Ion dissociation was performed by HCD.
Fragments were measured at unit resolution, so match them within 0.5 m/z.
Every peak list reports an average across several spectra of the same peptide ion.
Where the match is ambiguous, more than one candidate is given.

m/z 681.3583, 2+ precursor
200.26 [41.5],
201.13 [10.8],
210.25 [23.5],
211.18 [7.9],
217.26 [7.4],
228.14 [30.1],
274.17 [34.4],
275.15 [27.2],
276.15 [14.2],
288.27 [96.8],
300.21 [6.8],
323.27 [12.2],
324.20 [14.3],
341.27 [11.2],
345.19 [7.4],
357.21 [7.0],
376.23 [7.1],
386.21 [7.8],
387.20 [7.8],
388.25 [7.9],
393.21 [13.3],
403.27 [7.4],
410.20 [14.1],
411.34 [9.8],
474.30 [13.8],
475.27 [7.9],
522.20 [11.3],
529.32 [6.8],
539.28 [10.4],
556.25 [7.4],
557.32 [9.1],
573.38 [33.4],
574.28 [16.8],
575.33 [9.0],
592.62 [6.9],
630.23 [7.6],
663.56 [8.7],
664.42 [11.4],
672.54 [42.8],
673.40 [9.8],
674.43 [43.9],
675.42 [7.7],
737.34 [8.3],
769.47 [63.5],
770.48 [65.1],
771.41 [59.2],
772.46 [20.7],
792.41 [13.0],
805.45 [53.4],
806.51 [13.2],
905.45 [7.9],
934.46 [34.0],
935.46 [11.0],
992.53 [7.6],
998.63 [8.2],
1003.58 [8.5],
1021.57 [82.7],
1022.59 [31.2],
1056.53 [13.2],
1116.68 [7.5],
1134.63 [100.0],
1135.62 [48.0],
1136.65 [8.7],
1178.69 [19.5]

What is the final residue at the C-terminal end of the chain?
R (arginine).

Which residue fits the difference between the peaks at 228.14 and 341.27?
Taking the difference yields 113.13, in agreement with leucine or isoleucine (L/I), residue mass 113.08.

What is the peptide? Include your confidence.
QVLSEMTVADIR [99%]

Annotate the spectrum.
200.26,a2
210.25,b2-H2O
228.14,b2
288.27,y2
323.27,b3-H2O
324.20,b3-NH3
341.27,b3
386.21,y3-NH3
403.27,y3
410.20,b4-H2O
474.30,y4
529.32,a5
539.28,b5-H2O
556.25,y5-NH3
557.32,b5
573.38,y5
574.28,y5 isotope
672.54,precursor-H2O^2+
674.43,y6
675.42,y6 isotope
805.45,y7
806.51,y7 isotope
934.46,y8
935.46,y8 isotope
1003.58,y9-H2O
1021.57,y9
1022.59,y9 isotope
1056.53,b10-H2O
1116.68,y10-H2O
1134.63,y10
1135.62,y10 isotope

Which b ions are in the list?
b2, b3 and b5.

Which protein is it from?
Ethanolamine ammonia-lyase large subunit (eutB, P0AEJ6), residues 49 to 60.